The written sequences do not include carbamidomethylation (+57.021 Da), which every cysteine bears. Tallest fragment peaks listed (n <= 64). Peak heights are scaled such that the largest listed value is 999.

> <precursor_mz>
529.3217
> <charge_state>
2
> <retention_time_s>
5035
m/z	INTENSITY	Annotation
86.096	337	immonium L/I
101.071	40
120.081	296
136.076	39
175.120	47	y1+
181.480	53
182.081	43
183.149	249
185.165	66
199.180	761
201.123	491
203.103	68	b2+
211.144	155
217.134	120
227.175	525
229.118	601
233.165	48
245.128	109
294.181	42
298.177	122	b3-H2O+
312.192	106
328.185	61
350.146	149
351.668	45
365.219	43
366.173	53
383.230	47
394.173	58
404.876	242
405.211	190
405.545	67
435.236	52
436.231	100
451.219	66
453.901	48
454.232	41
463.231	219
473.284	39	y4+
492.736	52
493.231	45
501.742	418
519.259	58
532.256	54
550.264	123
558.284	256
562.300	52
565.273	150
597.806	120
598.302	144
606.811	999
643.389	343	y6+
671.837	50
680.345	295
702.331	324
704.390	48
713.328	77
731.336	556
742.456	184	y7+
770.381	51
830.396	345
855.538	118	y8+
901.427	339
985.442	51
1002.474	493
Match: TTLVGLLNAR
Match confidence: 0.80
Measured neutral mass: 1056.629 Da

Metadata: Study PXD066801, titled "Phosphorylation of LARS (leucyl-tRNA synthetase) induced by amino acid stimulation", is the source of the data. Organism of origin: Homo sapiens. Sample conditions: strain: HEK293T; material: cells; genotype: overexpression of FLAG-tagged LARS; extract: anti-FLAG affinity purification, in-gel digest of LARS band. The protease used was trypsin. Spectra were acquired on Orbitrap Eclipse.